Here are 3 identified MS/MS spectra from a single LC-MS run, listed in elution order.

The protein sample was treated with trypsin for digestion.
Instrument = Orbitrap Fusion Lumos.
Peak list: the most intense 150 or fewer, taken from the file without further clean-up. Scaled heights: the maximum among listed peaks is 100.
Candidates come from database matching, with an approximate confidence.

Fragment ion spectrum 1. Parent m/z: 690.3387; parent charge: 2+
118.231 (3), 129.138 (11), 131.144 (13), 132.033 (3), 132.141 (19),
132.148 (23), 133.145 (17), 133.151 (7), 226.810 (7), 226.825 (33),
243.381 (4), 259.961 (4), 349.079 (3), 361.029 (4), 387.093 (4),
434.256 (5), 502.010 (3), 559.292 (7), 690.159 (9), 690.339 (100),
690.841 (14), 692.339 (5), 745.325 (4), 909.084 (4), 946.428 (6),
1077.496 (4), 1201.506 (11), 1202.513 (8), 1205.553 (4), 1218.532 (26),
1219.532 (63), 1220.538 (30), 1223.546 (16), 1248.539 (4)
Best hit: [TMTpro]-EEEEQQQR, fairly high
Monoisotopic mass: 1378.6649 Da; Precursor error: -1.5 ppm; Intensity explained: 48%; Bonds covered: 5 of 7; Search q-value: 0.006; Observed mass: 1378.663 Da; Order taken from the database: none
Fragment assignments: 129.138 -> tag reporter, 131.144 -> tag reporter, 132.141 -> tag reporter, 132.148 -> tag reporter, 133.145 -> tag reporter, 133.151 -> tag reporter, 434.256 -> b1, 559.292 -> y4, 690.339 -> parent 2+, 690.841 -> parent 2+ isotope, 692.339 -> b3, 1077.496 -> b6, 1205.553 -> b7

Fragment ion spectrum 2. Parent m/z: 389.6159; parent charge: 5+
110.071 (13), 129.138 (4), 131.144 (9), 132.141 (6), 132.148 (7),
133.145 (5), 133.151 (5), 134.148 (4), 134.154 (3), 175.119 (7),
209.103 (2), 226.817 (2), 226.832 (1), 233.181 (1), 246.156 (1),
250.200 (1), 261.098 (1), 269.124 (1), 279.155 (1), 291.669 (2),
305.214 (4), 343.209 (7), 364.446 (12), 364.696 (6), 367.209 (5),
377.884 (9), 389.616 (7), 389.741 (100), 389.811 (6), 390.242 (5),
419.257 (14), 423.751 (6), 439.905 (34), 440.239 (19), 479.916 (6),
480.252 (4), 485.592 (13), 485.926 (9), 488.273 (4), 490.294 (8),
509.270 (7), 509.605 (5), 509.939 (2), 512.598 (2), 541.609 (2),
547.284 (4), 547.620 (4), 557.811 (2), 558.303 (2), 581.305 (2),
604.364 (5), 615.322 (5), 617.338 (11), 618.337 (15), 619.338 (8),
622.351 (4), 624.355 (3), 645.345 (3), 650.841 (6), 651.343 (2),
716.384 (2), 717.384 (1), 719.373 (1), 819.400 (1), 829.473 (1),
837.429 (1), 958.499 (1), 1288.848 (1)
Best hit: [TMTpro]-NAHADREIAYRPAR, high
Monoisotopic mass: 1943.0410 Da; Precursor error: +1.1 ppm; Intensity explained: 54%; Bonds covered: 10 of 13; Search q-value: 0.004; Observed mass: 1943.043 Da; Order taken from the database: A4-D5, A9-R11
Fragment assignments: 110.071 -> immonium H, 129.138 -> tag reporter, 131.144 -> tag reporter, 132.141 -> tag reporter, 132.148 -> tag reporter, 133.145 -> tag reporter, 133.151 -> tag reporter, 134.148 -> tag reporter, 134.154 -> tag reporter, 175.119 -> y1, 209.103 -> AH internal, 246.156 -> y2, 305.214 -> whole tag, 343.209 -> y3, 367.209 -> y6 2+, 377.884 -> y9 3+, 389.616 -> parent 5+, 419.257 -> b1, 423.751 -> y7 2+, 439.905 -> y11 3+, 440.239 -> y11 3+ isotope, 485.592 -> y12 3+, 485.926 -> y12 3+ isotope, 488.273 -> y8 2+, 490.294 -> b2, 509.270 -> y13 3+, 509.605 -> y13 3+ isotope, 509.939 -> y13 3+ 2nd isotope, 557.811 -> y9-NH3 2+, 615.322 -> y10-NH3 2+, 645.345 -> y5-NH3, 650.841 -> y11-NH3 2+, 651.343 -> y11-NH3 2+ isotope, 716.384 -> y6-NH3, 717.384 -> y6-NH3 isotope, 719.373 -> y12-NH3 2+, 829.473 -> y7-NH3

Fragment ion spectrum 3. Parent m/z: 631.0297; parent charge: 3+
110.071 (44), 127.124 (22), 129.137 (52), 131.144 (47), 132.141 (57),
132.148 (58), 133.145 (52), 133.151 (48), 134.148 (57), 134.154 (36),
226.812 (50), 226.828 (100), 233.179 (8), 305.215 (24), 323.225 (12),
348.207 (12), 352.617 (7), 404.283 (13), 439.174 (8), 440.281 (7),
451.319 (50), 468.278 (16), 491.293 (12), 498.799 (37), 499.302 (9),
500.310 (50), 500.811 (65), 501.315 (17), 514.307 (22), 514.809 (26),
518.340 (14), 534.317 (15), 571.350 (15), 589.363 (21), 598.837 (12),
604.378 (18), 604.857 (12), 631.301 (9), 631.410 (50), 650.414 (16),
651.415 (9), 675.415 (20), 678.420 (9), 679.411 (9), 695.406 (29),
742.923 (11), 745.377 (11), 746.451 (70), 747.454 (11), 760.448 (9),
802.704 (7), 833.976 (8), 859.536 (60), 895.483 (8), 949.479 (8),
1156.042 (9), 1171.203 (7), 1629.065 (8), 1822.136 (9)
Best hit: [TMTpro]-WLAAIHAEPM[Oxidation]K[TMTpro], high
Monoisotopic mass: 1890.0683 Da; Precursor error: -0.5 ppm; Intensity explained: 61%; Bonds covered: 9 of 10; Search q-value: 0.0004; Observed mass: 1890.067 Da; Order taken from the database: P9-M10
Fragment assignments: 110.071 -> immonium H, 127.124 -> tag reporter, 129.137 -> tag reporter, 131.144 -> tag reporter, 132.141 -> tag reporter, 132.148 -> tag reporter, 133.145 -> tag reporter, 133.151 -> tag reporter, 134.148 -> tag reporter, 134.154 -> tag reporter, 305.215 -> whole tag, 348.207 -> y3 2+, 451.319 -> y1, 491.293 -> b1, 498.799 -> b6 2+, 499.302 -> b6 2+ isotope, 534.317 -> b7 2+, 598.837 -> b8 2+, 604.378 -> b2, 631.410 -> y3-CH4SO, 675.415 -> b3, 695.406 -> y3, 746.451 -> b4, 747.454 -> b4 isotope, 760.448 -> y4-CH4SO, 859.536 -> b5, 895.483 -> y5